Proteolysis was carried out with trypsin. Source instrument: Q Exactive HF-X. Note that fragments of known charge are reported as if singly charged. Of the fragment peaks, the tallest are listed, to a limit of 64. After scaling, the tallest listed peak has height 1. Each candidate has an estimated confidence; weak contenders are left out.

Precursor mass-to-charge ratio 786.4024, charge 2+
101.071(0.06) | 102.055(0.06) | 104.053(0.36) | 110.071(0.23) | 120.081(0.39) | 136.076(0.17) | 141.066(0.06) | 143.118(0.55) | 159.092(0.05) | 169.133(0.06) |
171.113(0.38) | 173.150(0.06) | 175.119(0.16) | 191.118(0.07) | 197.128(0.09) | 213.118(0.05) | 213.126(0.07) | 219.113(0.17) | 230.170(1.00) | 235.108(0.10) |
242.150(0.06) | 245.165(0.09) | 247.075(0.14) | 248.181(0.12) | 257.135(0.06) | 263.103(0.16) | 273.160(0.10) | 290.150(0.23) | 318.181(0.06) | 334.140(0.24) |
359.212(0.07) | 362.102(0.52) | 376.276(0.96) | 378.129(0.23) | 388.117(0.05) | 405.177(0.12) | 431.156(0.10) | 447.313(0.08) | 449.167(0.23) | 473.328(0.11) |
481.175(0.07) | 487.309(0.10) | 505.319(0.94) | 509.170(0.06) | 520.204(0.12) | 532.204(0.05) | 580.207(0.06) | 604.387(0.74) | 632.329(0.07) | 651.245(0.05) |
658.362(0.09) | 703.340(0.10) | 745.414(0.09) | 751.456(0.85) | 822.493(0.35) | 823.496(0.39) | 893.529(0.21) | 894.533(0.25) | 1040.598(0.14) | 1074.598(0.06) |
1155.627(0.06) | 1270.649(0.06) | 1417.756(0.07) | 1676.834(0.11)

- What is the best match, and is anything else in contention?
  1. AVMDDFAAFVEK(+229.16) (prob. 99%)

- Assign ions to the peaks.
  230.17 → intact tag
376.28 → y1
505.32 → y2
751.46 → y4
604.39 → y3
143.12 → a2
362.10 → int(MDD)
120.08 → Imm-F
171.11 → b2
104.05 → Imm-M
822.49 → y5
334.14 → int(DFA)
449.17 → int(DDFA)
290.15 → int(FAA)
378.13 → int(DDF)
893.53 → y6
219.11 → int(FA)
263.10 → int(DF)
247.08 → int(MD)
1040.60 → y7
405.18 → int(DFAA)
487.31 → y2-H2O
235.11 → int(DF-CO)
191.12 → int(FA-CO)
1270.65 → y9
509.17 → int(MDDF)
318.18 → int(AFV)
1155.63 → y8
102.06 → Imm-E
532.20 → b5

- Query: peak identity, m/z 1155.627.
  m/z 1155.627 = y8; the last 8 residues (DFAAFVEK), charge 1+.

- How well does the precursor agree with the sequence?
  The theoretical m/z is 786.4025, which gives an error of -0.1 ppm.